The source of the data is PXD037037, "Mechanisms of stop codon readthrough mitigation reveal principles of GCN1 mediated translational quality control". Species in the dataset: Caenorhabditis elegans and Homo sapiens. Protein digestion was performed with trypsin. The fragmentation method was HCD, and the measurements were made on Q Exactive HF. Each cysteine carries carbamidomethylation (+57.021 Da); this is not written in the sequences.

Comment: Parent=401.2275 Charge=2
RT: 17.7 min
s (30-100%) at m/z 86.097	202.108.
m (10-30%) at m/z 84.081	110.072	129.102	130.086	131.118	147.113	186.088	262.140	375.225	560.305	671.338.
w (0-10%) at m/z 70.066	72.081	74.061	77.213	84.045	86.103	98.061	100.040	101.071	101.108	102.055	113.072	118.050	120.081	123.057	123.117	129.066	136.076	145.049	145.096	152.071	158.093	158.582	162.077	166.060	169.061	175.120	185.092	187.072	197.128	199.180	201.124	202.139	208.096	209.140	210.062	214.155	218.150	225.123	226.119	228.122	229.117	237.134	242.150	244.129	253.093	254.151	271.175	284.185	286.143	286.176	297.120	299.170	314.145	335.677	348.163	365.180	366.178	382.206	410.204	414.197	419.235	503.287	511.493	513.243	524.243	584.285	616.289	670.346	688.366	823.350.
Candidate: LQGQLDK
How sure: 0.99
Competing matches: -
Mods: none; Elemental formula: C34H60N10O12; Calculated monoisotopic mass: 800.4392 Da; Precursor mass error: +1.5 ppm; Share of listed intensity explained: 50%; Cleavages seen: 6 of 6; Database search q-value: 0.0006; Protein match: Lysosome-Related Organelle protein (lro-1, Q23179); Position in protein: 291-297; Taxon: Caenorhabditis elegans; Observed mass: 800.440 Da
Labelled peaks: y1 at 147.113, y2 at 262.140, y3 at 375.225, y4 at 503.287, y5 at 560.305, y6 at 688.366, b2 at 242.150, b3 at 299.170, y1-H2O at 129.102, y1-NH3 at 130.086, y2-H2O at 244.129, y6-H2O at 670.346, y6-NH3 at 671.338, y6-H2O++ at 335.677, b2-NH3 at 225.123, b4-NH3 at 410.204, a2 at 214.155, a3 at 271.175, int(QG-CO) at 158.093, int(QG) at 186.088, int(LD-CO) at 201.124, int(LD) at 229.117, int(QGQ) at 314.145, int(GQLD) at 414.197, immonium Q-NH3 at 84.045, immonium K-NH3 at 84.081, immonium L/I at 86.097, immonium Q at 101.071, immonium K at 101.108